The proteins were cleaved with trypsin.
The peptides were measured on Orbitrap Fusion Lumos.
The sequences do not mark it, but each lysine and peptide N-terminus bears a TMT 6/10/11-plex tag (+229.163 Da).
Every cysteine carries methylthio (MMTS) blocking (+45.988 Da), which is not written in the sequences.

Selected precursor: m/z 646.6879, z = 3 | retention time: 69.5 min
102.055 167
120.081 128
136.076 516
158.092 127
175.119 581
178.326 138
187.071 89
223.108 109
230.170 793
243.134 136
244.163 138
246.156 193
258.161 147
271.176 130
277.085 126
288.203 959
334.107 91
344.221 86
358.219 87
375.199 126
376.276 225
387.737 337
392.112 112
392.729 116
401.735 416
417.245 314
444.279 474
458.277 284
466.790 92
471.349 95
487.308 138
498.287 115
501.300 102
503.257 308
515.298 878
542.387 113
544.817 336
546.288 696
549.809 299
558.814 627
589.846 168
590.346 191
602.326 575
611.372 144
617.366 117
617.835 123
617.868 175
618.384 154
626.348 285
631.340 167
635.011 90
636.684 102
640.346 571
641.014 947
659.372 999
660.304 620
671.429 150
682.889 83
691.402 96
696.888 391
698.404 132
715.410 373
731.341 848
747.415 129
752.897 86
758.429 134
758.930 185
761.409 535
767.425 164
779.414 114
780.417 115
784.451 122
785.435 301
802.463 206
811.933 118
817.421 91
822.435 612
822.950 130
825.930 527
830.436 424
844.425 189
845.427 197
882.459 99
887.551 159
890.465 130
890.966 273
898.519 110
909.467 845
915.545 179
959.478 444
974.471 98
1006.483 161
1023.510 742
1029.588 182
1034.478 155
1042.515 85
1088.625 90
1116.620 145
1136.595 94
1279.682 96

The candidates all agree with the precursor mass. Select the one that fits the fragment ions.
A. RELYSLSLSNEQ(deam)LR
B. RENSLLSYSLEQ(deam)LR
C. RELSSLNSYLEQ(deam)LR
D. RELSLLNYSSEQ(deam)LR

Option C: RELSSLNSYLEQ(deam)LR. Matching b and y ions: 9 for A, 15 for B, 24 for C and 10 for D.

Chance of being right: 99%
Identified fragments: 102.055 is imm(E) | 136.076 is imm(Y) | 158.092 is y1-NH3 | 175.119 is y1 | 230.170 is intact tag | 243.134 is EL internal | 258.161 is b2++ | 271.176 is y2-NH3 | 288.203 is y2 | 358.219 is b4++ | 392.729 is b5-H2O++ | 401.735 is b5++ | 417.245 is y3 | 458.277 is b6++ | 498.287 is b2-NH3 | 503.257 is y8-H2O++ | 515.298 is b7++ | 546.288 is y4 | 549.809 is b8-H2O++ | 558.814 is b8++ | 611.372 is b3-NH3 | 631.340 is b9-H2O++ | 640.346 is b9++ | 641.014 is precursor-NH3+++ | 659.372 is y5 | 696.888 is b10++ | 698.404 is b4-NH3 | 752.897 is b11-NH3++ | 761.409 is b11++ | 784.451 is b5-H2O | 785.435 is b5-NH3 | 802.463 is b5 | 817.421 is b12-NH3++ | 822.435 is y6 | 825.930 is b12++ | 887.551 is a6 | 898.519 is b6-NH3 | 909.467 is y7 | 915.545 is b6 | 1006.483 is y8-NH3 | 1023.510 is y8 | 1029.588 is b7 | 1088.625 is a8 | 1116.620 is b8 | 1136.595 is y9 | 1279.682 is b9